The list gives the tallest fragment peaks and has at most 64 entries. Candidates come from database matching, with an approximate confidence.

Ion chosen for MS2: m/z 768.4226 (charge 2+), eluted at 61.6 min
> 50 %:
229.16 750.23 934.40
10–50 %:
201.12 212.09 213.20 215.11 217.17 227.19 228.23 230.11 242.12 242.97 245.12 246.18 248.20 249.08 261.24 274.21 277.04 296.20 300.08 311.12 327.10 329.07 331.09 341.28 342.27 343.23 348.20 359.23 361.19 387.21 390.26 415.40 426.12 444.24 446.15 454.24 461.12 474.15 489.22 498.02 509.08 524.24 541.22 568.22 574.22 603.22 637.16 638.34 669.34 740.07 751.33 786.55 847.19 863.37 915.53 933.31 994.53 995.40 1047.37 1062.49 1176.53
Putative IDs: {"STGDLFEIVLLSGGK": "confident"}
Calculated mass: 1534.8243 Da | Precursor error: +4.1 ppm | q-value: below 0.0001 | From protein: Quercetin 2,3-dioxygenase (qdoI, P42106) | Species: Bacillus subtilis | Neutral mass: 1534.831 Da
Interpreted peaks:
y3-H2O 242.97
b3 246.18
y3 261.24
y4 348.20
b4 361.19
a5 446.15
y5 461.12
b5 474.15
y6 574.22
b6-H2O 603.22
b7 750.23
b7 13C 751.33
y8 786.55
b8 863.37
y9 915.53
y10 1062.49

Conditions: Organism: Bacillus subtilis subsp. subtilis NCIB 3610 = ATCC 6051 = DSM 10. The sample: strain: NCIB 3610; material: pellicle biofilm cells; time: 28 h. Protein cleavage by trypsin. Tandem mass spectra were obtained by HCD. Expect fragment mass errors of up to 0.5 m/z.